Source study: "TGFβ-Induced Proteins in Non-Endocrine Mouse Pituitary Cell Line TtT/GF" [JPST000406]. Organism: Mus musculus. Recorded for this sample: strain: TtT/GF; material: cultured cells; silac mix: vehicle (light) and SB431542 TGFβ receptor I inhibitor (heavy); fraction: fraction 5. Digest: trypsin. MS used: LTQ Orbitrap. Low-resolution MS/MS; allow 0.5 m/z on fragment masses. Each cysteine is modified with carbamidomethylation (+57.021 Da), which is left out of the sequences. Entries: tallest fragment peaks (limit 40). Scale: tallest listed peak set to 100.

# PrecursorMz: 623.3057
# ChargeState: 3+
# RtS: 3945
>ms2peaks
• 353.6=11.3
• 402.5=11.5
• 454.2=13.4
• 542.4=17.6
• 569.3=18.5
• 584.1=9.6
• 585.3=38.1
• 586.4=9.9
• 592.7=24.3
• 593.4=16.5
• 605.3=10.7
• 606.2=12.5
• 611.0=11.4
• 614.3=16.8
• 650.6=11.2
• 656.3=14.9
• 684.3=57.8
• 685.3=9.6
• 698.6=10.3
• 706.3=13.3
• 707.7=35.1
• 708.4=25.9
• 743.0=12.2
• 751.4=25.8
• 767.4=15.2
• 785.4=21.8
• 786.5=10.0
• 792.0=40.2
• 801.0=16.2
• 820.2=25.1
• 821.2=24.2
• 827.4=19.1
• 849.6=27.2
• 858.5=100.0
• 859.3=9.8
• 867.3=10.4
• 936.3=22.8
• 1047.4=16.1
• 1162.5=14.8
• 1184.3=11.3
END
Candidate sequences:
#1 R(+6)GFAFVTFDDHDSVDK(+6) [secure, 99%]
Modifications: a heavy SILAC label on R1 and a heavy SILAC label on K16
Bond coverage: 9 of 15
Observed mass: 1866.895 Da
Assignments: y6(2+) at 353.6, y4 at 454.2, y9(2+) at 542.4, y5 or y15(3+) at 569.3, b5 at 585.3, b5 isotope at 586.4, y10(2+) at 592.7, a6 at 656.3, b6 at 684.3, b6 isotope at 685.3, y6 at 706.3, b12(2+) at 707.7, y13(2+) or b13(2+) at 751.4, b7-H2O at 767.4, b7 at 785.4, b7 isotope at 786.5, b14-H2O(2+) at 792.0, b14(2+) at 801.0, b15(2+) at 858.5, y8 at 936.3, b9 at 1047.4, b10 at 1162.5, y10 at 1184.3